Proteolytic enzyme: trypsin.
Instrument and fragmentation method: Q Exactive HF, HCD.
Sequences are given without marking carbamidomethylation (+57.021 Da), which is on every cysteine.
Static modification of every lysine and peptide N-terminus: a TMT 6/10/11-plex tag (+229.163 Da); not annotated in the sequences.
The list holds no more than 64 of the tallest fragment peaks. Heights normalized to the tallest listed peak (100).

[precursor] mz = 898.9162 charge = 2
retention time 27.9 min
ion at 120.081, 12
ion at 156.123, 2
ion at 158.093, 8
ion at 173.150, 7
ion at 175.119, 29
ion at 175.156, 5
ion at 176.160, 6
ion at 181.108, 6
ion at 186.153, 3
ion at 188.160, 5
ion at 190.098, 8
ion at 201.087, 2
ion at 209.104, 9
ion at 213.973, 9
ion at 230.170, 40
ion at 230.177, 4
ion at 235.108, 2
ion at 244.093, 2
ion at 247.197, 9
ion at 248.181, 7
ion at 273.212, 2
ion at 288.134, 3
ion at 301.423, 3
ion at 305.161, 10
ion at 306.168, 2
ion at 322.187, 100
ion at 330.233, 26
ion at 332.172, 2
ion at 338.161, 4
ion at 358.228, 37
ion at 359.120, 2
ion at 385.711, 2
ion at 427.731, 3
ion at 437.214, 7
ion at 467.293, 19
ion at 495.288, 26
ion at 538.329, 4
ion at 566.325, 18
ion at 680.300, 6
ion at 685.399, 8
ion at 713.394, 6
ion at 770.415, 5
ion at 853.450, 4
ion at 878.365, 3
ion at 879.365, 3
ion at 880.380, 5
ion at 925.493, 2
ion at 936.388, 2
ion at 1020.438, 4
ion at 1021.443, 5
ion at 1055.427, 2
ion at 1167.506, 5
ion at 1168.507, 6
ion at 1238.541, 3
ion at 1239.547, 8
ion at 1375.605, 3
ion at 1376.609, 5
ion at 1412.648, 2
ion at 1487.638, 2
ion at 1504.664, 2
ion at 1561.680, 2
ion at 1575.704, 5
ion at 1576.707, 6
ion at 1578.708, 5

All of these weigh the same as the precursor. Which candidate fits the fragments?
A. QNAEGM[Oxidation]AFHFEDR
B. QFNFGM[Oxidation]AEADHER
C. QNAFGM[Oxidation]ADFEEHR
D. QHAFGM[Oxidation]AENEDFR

D, that is, QHAFGM[Oxidation]AENEDFR. b and y ions matched to peaks: 2 for A, 2 for B, 2 for C and 10 for D.

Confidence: 99%
Marked peaks:
  322.187 y2
  230.170 tag ion
  358.228 b1
  175.119 y1
  330.233 a1
  495.288 b2
  467.293 a2
  566.325 b3
  120.081 imm(F)
  305.161 y2-NH3
  209.104 internal HA
  685.399 a4
  158.093 y1-NH3
  437.214 y3
  680.300 y5
  713.394 b4
  181.108 internal HA-CO
  1168.507 y10-CH4SO iso1
  880.380 y7
  1021.443 y9-CH4SO iso1
  770.415 b5
  1167.506 y10-CH4SO
  538.329 a3
  853.450 b6-CH4SO
  1020.438 y9-CH4SO
  1238.541 y11-CH4SO
  1375.605 y12-CH4SO
  244.093 internal EN
  359.120 internal NED
  201.087 internal AE